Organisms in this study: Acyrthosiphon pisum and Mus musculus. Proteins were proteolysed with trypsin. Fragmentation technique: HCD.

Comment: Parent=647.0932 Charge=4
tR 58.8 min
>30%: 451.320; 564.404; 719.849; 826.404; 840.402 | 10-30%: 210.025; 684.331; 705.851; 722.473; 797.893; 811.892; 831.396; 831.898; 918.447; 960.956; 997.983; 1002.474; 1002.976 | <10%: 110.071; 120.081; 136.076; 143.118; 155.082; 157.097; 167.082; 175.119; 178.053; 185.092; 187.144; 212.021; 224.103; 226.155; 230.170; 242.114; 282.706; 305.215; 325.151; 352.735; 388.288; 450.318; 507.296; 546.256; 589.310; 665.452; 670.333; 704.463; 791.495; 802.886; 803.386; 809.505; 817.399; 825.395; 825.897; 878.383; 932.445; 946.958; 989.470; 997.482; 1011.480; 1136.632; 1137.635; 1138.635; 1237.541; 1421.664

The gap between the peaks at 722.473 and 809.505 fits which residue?
Here the gap is 87.032, a match for serine (S) with its residue mass of 87.032.

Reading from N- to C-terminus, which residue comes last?
Lysine, written K.

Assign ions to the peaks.
| m/z | ion |
|---|---|
| 120.081 | immonium F |
| 136.076 | immonium Y |
| 143.118 | a2 |
| 155.082 | internal GP |
| 157.097 | internal PS-CO |
| 167.082 | internal PS-H2O |
| 185.092 | internal PS |
| 224.103 | internal PSG-H2O |
| 242.114 | internal PSG |
| 282.706 | y2^2 |
| 305.215 | tag ion |
| 352.735 | y4-H2O^2 |
| 451.320 | y1 |
| 546.256 | b9^2 |
| 564.404 | y2 |
| 589.310 | b5 |
| 665.452 | y3 |
| 684.331 | b11^2 |
| 704.463 | y4-H2O |
| 719.849 | b12^2 |
| 722.473 | y4 |
| 791.495 | y5-H2O |
| 802.886 | b14-H2O^2 |
| 803.386 | b14-NH3^2 |
| 809.505 | y5 |
| 811.892 | b14^2 |
| 831.396 | b15-H2O^2 |
| 831.898 | b15-H2O^2+i |
| 840.402 | b15^2 |
| 878.383 | b7 |
| 932.445 | b17^2 |
| 960.956 | b18^2 |
| 1002.474 | b19-H2O^2 |
| 1002.976 | b19-H2O^2+i |
| 1011.480 | b19^2 |
| 1237.541 | b10-NH3 |
| 1421.664 | b12-NH3 |

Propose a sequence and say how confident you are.
VAFRDC(+57.02)EGRYLAPSGPSGTLK(+304.21) 0.99

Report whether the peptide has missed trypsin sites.
Yes: after R4 and R9 (2 in all).

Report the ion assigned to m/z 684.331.
That's b11^2 at m/z 684.331, in other words the first 11 residues (VAFRDCEGRYL), charge 2+.